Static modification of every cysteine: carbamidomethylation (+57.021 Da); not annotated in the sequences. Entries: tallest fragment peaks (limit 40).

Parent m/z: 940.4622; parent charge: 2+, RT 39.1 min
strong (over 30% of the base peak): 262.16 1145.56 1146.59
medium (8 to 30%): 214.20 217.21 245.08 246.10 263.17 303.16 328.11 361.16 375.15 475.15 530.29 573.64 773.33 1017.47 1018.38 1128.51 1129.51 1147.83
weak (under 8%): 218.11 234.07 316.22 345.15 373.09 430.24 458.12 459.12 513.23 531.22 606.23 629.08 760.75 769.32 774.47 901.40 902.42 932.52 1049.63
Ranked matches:
  FNVNMEPFQNENIRK, 99%
Chemical formula: C82H126N24O25S
Monoisotopic mass: 1878.9047 Da
Error: +2.8 ppm
Bonds covered: 9 of 14
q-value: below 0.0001
Taxon: Bacillus subtilis
Precursor neutral mass: 1878.910 Da
Order not shown by the fragments: F1-N2, P7-F8, N10-E11, N12-I13, R14-K15
Peaks accounted for:
234.07 a_2
245.08 b_2-NH3
262.16 b_2
303.16 y_2
361.16 b_3
458.12 b_4-NH3
475.15 b_4
513.23 y_4-NH3
530.29 y_4
531.22 y_4 13C
573.64 y_9 2+
606.23 b_5
773.33 y_6
901.40 y_7
1128.51 y_9-NH3
1129.51 y_9-NH3 13C
1145.56 y_9

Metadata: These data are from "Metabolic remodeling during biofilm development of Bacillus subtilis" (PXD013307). This one is from Bacillus subtilis subsp. subtilis NCIB 3610 = ATCC 6051 = DSM 10. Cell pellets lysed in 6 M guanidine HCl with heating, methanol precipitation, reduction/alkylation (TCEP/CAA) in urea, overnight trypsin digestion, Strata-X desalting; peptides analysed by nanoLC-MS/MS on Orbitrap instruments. Proteins were subjected to digestion with trypsin. Fragmentation | HCD. Fragment m/z values are accurate only to about 0.5.